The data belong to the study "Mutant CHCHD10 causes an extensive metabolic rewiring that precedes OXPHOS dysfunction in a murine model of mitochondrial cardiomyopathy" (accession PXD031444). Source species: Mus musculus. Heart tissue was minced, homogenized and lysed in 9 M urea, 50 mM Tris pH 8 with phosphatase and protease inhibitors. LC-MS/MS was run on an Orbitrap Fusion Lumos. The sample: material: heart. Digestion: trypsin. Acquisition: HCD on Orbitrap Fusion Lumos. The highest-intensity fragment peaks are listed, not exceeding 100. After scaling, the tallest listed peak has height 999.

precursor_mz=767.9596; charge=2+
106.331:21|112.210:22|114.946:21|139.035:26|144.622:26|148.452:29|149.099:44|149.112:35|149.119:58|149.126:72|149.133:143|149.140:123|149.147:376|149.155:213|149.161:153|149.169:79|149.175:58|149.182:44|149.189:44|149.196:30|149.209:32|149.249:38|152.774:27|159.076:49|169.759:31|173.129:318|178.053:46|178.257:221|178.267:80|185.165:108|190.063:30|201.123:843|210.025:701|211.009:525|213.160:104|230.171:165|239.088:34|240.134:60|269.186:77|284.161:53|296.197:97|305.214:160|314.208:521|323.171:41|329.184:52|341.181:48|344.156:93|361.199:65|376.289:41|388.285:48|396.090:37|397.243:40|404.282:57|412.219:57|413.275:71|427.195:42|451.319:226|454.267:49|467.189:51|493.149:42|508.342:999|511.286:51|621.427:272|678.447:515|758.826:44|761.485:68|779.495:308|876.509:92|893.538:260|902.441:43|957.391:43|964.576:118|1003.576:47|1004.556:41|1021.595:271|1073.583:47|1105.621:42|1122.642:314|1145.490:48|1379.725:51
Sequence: TVIVTGANTGIGK[TMTpro]
Match probability: 0.99
Mods: a TMTpro tag on K13; Precursor mass error: -0.3 ppm; Bonds covered: 11 of 12; Species: Mus musculus
Peak assignments: y2+ = 508.342; b2+ = 201.123; b3+ = 314.208; y4+ = 678.447; a2+ = 173.129; y9+ = 1122.642; y5+ = 779.495; y3+ = 621.427; y8+ = 1021.595; y6+ = 893.538; y1+ = 451.319; whole tag = 305.214; y7+ = 964.576; internal VI-CO = 185.165; internal VI = 213.160; b3-H2O+ = 296.197; internal TGAN = 344.156; y6-NH3+ = 876.509; b4+ = 413.275; y5-H2O+ = 761.485; internal VTGA = 329.184; internal TG = 159.076; y9-NH3+ = 1105.621